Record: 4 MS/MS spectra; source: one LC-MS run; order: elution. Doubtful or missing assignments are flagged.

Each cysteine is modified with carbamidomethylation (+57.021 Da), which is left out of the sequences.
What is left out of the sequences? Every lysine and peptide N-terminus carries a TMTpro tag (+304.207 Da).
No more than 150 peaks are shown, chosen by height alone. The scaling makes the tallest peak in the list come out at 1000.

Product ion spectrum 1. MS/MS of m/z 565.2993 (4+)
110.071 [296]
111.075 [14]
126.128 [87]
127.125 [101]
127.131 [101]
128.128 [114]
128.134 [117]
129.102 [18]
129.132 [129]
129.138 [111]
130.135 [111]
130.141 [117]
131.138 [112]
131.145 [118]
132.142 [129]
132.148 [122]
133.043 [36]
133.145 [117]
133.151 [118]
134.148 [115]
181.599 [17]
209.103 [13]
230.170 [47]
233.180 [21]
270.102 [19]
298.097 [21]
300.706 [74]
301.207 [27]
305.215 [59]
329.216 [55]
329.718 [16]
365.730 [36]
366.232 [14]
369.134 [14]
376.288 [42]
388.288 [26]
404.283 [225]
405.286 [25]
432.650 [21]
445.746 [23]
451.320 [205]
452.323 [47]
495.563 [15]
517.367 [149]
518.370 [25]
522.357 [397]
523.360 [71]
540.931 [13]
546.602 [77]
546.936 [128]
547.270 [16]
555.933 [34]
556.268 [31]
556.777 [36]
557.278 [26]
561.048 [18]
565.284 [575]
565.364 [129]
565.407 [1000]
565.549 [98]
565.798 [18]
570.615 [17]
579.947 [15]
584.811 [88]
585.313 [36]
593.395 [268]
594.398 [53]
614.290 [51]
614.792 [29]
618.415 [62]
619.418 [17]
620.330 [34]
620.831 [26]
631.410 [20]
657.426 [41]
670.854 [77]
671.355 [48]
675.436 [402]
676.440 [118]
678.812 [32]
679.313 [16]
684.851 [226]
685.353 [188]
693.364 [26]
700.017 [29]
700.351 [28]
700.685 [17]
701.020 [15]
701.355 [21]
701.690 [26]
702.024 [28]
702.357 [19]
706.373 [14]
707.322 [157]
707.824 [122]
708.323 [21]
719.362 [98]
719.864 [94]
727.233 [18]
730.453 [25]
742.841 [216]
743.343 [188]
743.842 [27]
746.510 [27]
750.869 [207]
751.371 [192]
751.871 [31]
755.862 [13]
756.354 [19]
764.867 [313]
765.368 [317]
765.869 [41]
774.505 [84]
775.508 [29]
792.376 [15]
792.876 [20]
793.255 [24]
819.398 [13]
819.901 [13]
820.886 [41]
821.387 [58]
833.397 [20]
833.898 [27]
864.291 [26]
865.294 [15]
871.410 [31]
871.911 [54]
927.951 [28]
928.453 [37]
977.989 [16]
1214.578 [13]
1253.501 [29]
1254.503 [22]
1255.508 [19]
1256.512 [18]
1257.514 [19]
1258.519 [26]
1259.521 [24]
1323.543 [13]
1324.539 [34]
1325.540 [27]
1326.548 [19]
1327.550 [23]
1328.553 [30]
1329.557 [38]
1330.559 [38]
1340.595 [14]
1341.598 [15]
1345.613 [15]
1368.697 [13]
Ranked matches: unassigned

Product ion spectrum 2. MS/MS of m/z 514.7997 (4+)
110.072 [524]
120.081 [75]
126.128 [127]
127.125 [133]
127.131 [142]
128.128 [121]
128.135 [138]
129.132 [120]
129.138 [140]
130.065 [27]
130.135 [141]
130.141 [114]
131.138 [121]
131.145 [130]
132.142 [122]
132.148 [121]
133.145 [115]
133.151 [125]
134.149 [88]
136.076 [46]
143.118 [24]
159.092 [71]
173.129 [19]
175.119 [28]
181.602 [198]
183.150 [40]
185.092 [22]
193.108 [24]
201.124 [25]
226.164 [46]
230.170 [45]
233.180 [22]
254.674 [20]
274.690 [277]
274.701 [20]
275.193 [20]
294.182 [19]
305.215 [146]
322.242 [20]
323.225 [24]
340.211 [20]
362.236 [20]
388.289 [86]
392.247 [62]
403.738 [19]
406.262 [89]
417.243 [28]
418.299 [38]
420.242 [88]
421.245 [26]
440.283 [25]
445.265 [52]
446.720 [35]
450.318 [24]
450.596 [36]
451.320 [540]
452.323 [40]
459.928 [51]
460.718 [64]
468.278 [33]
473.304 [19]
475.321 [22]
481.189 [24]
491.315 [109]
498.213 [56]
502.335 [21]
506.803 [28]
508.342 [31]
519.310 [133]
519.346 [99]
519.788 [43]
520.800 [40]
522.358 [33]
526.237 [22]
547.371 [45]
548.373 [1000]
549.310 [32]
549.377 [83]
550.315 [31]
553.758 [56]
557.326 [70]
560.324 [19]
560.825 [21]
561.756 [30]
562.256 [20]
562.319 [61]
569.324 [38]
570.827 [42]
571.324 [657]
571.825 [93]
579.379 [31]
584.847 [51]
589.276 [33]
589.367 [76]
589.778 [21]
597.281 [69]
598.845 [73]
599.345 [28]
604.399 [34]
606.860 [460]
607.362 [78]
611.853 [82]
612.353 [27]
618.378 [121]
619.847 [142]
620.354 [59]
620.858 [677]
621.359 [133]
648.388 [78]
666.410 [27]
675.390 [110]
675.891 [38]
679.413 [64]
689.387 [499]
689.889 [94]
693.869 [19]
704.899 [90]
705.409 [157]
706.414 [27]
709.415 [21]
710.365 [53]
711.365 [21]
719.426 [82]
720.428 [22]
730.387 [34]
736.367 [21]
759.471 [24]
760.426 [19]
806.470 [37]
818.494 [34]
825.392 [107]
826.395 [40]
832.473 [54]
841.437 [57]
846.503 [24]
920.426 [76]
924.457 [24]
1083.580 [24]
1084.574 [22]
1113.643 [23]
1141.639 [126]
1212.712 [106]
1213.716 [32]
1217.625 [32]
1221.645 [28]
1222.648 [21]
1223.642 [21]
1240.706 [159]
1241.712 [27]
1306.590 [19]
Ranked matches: none found

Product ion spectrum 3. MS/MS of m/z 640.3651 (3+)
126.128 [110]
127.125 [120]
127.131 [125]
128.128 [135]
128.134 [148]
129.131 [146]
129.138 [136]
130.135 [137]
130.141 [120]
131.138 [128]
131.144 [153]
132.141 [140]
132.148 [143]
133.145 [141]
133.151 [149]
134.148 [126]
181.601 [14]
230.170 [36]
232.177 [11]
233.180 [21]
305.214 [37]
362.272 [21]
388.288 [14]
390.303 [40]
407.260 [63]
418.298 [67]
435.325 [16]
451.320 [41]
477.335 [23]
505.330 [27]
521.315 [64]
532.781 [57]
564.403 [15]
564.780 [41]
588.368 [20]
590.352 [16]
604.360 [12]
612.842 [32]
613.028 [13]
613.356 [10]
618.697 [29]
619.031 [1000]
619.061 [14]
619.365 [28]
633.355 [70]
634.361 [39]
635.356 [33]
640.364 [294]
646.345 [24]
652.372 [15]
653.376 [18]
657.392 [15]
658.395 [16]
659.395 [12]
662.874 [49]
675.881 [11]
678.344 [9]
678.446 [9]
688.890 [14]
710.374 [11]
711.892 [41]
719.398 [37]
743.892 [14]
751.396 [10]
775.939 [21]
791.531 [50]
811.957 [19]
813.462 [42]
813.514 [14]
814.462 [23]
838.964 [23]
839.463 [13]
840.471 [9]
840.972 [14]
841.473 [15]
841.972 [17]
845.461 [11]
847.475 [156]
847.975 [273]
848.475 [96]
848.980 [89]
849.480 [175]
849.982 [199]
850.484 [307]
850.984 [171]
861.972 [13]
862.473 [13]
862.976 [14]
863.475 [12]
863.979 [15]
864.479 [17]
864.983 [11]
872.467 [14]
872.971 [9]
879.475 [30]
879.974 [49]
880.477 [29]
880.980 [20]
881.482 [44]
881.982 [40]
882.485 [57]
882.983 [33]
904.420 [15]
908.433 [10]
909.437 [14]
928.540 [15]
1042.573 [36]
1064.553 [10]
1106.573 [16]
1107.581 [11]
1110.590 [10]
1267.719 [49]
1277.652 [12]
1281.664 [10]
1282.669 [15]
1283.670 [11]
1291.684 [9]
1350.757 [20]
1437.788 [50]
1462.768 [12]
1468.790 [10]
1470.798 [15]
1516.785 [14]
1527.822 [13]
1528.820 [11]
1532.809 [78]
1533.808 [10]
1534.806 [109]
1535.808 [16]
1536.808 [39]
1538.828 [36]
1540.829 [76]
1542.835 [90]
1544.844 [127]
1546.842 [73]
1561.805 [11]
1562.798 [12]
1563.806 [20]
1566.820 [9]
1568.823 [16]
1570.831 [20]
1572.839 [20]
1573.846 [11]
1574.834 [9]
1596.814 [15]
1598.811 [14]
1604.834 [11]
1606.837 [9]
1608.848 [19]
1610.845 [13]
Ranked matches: not identified

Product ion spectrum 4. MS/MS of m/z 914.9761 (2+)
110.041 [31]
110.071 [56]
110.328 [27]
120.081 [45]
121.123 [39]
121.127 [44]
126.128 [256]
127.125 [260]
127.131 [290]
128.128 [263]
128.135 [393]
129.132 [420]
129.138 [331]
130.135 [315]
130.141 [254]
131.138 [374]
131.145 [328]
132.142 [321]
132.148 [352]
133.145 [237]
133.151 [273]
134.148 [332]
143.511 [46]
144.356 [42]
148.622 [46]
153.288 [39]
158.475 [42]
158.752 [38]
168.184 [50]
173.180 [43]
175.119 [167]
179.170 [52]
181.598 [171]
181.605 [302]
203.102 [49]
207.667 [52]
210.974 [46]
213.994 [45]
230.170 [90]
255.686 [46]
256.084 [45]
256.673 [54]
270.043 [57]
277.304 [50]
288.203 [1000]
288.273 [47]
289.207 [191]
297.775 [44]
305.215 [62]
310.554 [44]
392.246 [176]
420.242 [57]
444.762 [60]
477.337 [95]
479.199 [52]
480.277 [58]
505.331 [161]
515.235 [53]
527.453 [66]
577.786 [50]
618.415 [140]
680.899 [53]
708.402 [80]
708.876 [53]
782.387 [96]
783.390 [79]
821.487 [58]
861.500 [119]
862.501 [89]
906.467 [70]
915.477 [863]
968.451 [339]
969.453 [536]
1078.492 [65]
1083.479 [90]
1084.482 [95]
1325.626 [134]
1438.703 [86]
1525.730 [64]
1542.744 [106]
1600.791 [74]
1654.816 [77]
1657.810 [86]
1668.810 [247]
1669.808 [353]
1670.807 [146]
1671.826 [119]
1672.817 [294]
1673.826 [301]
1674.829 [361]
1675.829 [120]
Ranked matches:
- SLLQDGEFTMDLR [0.99]
Modified residues: only the fixed ones
Source protein: Profilin-1 (Pfn1, P62962)
Protein's organism: Mus musculus
Ion assignments: 288.203 [y2] | 129.132 [tag reporter] | 128.135 [tag reporter] | 131.138 [tag reporter] | 132.148 [tag reporter] | 968.451 [y8] | 134.148 [tag reporter] | 129.138 [tag reporter] | 131.145 [tag reporter] | 132.142 [tag reporter] | 130.135 [tag reporter] | 127.131 [tag reporter] | 133.151 [tag reporter] | 128.128 [tag reporter] | 127.125 [tag reporter] | 126.128 [tag reporter] | 130.141 [tag reporter] | 133.145 [tag reporter] | 289.207 [y2 isotope] | 392.246 [b1] | 175.119 [y1] | 505.331 [b2] | 618.415 [b3] | 861.500 [b5] | 782.387 [y6] | 1084.482 [y9 isotope] | 477.337 [a2] | 1083.479 [y9] | 862.501 [b5 isotope] | 783.390 [y6 isotope] | 906.467 [precursor-NH3++] | 305.215 [tag ion] | 120.081 [imm. F]

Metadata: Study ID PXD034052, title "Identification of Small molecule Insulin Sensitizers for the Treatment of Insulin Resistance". Species sampled: Mus musculus. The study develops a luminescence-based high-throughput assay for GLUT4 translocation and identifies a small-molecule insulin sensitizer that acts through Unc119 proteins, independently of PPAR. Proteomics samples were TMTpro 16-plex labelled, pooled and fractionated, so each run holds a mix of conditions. Experimental condition: multiplex: pooled TMTpro-16plex channels of mixed experimental conditions. Proteins were subjected to digestion with trypsin. Fragment spectra were generated by HCD and measured on Orbitrap Eclipse.